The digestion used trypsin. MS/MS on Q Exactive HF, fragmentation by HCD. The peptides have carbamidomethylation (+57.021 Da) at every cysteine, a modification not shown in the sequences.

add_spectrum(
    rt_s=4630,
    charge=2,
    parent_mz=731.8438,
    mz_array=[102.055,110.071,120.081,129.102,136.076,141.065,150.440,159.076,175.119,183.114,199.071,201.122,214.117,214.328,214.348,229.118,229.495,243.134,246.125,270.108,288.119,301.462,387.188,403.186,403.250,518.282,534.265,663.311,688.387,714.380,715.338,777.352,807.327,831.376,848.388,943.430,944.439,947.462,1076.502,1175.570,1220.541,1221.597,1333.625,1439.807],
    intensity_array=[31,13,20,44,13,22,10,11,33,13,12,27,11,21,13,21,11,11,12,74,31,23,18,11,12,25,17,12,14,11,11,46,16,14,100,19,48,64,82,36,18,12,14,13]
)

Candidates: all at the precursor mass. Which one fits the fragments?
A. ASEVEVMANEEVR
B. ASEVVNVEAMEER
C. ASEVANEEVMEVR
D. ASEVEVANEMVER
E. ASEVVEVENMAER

D, peptide ASEVEVANEMVER. Matching the b and y ions to the spectrum gives 8 for A, 6 for B, 7 for C, 11 for D and 8 for E.

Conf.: very strong, 99%
Peak annotations:
848.39  y7
1076.50  y9
270.11  b3-H2O
947.46  y8
777.35  y6
1175.57  y10
175.12  y1
102.06  immonium E
288.12  b3
201.12  int(EV-CO)
141.07  b2-H2O
229.12  int(EV)
387.19  b4
534.27  y4
663.31  y5
159.08  b2